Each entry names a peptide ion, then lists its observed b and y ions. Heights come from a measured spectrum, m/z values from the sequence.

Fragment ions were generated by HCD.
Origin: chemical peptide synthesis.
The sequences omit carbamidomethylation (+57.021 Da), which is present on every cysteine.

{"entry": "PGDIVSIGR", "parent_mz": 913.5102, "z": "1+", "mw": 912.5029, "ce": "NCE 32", "masses": [175.1190, 232.1404, 270.1085, 345.2245, 383.1925, 432.2565, 482.2609, 531.3250, 569.2930, 644.4090, 682.3770, 759.4359], "heights": [120, 70, 200, 40, 290, 70, 190, 50, 100, 999, 30, 100], "ion": ["y1", "y2", "b3", "y3", "b4", "y4", "b5", "y5", "b6", "y6", "b7", "y7"]}

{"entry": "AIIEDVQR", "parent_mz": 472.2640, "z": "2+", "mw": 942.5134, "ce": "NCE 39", "masses": [175.1190, 185.1284, 298.2125, 303.1775, 402.2459, 517.2729, 646.3155, 759.3995, 872.4836], "heights": [450, 410, 20, 120, 919, 629, 899, 999, 20], "ion": ["y1", "b2", "b3", "y2", "y3", "y4", "y5", "y6", "y7"]}

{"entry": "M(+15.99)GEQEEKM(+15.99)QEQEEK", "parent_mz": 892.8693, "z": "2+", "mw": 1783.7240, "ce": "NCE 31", "masses": [147.1128, 205.0641, 276.1554, 334.1067, 405.1980, 533.2566, 591.2079, 662.2991, 690.7739, 790.3577, 819.3516, 937.3931, 1065.4882, 1252.4821, 1323.5732], "heights": [333, 777, 999, 682, 666, 428, 507, 587, 349, 840, 507, 428, 444, 444, 571], "ion": ["y1", "b2", "y2", "b3", "y3", "y4", "b5", "y5", "b11²⁺", "y6", "y13²⁺", "y7", "y8", "b10", "y10"]}

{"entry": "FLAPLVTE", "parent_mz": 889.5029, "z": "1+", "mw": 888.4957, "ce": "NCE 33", "masses": [148.0604, 249.1081, 261.1598, 332.1969, 348.1765, 429.2496, 461.2606, 542.3337, 558.3134, 629.3505, 641.4021, 742.4498], "heights": [30, 170, 300, 200, 200, 130, 40, 190, 999, 190, 150, 30], "ion": ["y1", "y2", "b2", "b3", "y3", "b4", "y4", "b5", "y5", "y6", "b6", "b7"]}

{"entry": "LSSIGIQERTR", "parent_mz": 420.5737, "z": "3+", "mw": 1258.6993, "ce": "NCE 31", "masses": [175.1190, 201.1234, 216.6375, 276.1666, 401.7301, 430.2408, 432.2677, 486.7829, 530.2989, 561.3104, 573.8149, 689.3689, 859.4744], "heights": [60, 100, 20, 20, 30, 380, 40, 150, 769, 10, 999, 20, 30], "ion": ["y1", "b2", "y3²⁺", "y2", "y6²⁺", "y7²⁺", "y3", "y8²⁺", "y9²⁺", "y4", "y10²⁺", "y5", "y7"]}